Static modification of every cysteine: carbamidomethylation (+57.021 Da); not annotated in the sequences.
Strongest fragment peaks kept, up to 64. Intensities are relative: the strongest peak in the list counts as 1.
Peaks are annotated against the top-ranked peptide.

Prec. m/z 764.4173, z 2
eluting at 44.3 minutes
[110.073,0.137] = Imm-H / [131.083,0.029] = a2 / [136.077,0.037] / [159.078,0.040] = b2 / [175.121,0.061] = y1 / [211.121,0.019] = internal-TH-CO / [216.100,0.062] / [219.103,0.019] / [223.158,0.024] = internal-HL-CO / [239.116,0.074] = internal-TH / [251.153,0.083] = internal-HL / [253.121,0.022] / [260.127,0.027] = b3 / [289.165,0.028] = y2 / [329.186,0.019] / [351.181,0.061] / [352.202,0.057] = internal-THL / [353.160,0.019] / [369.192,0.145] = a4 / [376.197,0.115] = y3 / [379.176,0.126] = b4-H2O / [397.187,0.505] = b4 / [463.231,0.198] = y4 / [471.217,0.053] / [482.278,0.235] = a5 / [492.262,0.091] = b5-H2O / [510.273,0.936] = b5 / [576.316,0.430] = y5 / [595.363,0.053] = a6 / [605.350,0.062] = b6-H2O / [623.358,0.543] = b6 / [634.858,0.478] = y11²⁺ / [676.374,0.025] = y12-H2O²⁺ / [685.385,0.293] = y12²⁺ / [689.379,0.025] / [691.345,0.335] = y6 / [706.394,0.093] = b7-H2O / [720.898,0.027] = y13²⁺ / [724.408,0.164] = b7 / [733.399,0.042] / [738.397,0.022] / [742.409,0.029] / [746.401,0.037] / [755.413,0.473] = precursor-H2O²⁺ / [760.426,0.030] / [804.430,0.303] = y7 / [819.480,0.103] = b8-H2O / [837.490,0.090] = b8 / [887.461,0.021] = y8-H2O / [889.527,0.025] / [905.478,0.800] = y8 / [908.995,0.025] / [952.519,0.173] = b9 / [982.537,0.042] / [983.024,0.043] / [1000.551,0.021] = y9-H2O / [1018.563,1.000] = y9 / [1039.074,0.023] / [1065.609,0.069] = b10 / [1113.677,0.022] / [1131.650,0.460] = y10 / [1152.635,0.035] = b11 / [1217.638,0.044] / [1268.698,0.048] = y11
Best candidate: SATHLLTLDLSSNR
ID confidence: very high, 99%
Mods: none; Elemental formula: C64H110N20O23; Precursor mass error: +9.7 ppm; Explained intensity: 93%; Cleavages seen: 13 of 13; Protein match: Amphoterin-induced protein 3 (AMIGO3, Q86WK7); Protein positions: 181-194; Species: Homo sapiens

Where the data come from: This one is from Homo sapiens. The fragmentation method was HCD.